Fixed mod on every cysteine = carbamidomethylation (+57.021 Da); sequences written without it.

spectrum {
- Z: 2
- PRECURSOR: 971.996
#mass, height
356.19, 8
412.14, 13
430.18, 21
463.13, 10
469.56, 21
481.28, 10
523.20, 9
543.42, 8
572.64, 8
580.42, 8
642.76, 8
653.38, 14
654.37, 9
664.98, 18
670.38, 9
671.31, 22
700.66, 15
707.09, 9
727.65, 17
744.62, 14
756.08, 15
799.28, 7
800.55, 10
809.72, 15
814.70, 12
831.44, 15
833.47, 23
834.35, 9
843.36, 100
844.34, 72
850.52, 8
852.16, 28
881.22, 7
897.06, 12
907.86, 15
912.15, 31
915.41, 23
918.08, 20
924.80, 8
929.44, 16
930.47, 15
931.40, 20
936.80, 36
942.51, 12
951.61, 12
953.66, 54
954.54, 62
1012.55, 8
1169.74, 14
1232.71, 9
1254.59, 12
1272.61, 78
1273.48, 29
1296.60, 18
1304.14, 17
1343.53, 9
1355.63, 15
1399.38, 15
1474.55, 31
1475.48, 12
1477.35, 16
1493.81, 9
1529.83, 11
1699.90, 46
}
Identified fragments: y4 = 430.18; y5 = 543.42; y9 = 831.44; y14 = 1272.61; y16 = 1474.55; y19(2+) = 915.41; b6 = 671.31; b9 = 912.15; b14 = 1343.53; b18 = 1699.90; y3-17 = 356.19; y4-18 = 412.14; y14-18 = 1254.59; b6-18 = 653.38; y14 iso1 = 1273.48; y16 iso1 = 1475.48
Proposed sequence: IQQVSN[Deamidated]PSGTVSSGGLGEPK
How sure: 85%
Next best: IQQ[Deamidated]VSNPSGTVSSGGLGEPK - 10%
Same sequence; the site is what is uncertain.
Molecular formula: C81H135N23O32; Calculated mass: 1941.9643 Da; Matched intensity: 30%; Bonds covered: 9 of 19; Observed mass: 1941.977 Da; Order taken from the database: Q2-V4, S5-N6, P7-G9, T10-V11, S12-G14, G17-E18, P19-K20

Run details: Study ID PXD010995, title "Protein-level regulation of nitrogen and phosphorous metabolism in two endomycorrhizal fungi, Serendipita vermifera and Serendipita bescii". Species of origin: Serendipita vermifera MAFF 305830. Sample details: method: 2D LC-MS/MS, LTQ Orbitrap. Protein digestion was performed with trypsin. Fragment masses are of low resolution, good to about 0.5 m/z.